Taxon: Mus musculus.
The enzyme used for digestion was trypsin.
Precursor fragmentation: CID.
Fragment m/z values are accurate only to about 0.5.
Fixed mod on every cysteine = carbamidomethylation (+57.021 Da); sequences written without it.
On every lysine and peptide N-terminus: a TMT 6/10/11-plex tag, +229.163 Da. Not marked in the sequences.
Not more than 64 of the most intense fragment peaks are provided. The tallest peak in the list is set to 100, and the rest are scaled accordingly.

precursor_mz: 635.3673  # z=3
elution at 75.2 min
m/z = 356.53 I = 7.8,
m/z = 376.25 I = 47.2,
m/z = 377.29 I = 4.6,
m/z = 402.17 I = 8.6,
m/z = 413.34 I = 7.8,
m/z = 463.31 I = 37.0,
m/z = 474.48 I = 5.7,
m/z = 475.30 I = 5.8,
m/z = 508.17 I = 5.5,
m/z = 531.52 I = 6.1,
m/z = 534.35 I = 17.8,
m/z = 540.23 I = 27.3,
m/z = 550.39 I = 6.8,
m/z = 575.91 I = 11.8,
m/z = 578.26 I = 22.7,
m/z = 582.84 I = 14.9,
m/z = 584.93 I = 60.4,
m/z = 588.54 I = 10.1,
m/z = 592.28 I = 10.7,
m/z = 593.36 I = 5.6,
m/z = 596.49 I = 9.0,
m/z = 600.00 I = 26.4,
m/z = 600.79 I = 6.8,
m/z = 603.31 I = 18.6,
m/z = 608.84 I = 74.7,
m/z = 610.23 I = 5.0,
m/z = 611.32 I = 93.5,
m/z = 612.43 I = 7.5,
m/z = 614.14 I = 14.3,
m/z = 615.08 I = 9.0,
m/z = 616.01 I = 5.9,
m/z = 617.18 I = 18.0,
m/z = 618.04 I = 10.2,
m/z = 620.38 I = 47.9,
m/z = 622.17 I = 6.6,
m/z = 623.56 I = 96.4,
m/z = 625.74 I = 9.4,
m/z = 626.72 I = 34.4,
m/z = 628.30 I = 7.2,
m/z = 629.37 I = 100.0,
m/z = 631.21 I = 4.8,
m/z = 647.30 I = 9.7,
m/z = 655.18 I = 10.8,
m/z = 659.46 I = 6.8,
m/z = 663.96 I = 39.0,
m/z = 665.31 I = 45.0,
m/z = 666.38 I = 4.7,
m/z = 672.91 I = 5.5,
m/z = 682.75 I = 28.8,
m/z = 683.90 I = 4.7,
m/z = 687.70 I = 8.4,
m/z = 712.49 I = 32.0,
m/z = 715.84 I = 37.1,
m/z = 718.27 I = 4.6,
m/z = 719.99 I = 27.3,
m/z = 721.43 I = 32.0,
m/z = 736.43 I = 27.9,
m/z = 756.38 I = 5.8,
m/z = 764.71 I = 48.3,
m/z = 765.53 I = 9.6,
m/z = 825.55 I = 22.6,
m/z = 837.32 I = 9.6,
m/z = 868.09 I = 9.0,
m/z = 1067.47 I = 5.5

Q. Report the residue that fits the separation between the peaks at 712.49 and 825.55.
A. Taking the difference yields 113.06, in agreement with leucine or isoleucine (L/I), residue mass 113.08.

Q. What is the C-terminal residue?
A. K = lysine.

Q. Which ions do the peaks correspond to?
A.
376.25	y1 +K
463.31	y2 +S
578.26	y3 +D
665.31	y4 +S
736.43	y5 +A
837.32	y6 +T
540.23	y8^2 +NQ
712.49	b5
825.55	b6 +I
534.35	b8^2 +NQ
584.93	b9^2 +T
620.38	b10^2 +A
663.96	b11^2 +S
721.43	b12^2 +D
764.71	b13^2 +S
647.30	y4-H2O
575.91	b9-H2O^2
611.32	b10-H2O^2
629.37	prec-H2O^3
377.29	y1 iso1
666.38	y4 iso1

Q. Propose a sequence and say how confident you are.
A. VANVVINQTASDSK [99%]

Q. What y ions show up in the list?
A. y1, y2, y3, y4, y5, y6 and y8.

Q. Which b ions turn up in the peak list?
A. b5, b6, b8, b9, b10, b11, b12 and b13.

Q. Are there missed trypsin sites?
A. There are none.